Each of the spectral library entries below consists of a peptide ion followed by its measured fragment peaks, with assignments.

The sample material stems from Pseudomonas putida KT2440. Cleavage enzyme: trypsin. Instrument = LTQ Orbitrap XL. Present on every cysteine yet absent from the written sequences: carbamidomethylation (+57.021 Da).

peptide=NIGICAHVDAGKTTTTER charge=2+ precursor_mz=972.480
228.134 16 b(2)
285.155 34 b(3)
766.362 7 b(7)
773.865 23 y(14)++
858.915 64 y(16)++
865.431 14 b(8)
893.467 6 y(8)
963.478 7 prec-H2O++
963.968 78 prec-NH3++
964.484 100
966.432 6
980.472 6
1079.534 59 y(10)
1178.592 38 y(11)
1315.654 38 y(12)
1386.698 7 y(13)
1546.722 24 y(14)
Est. probability: 99%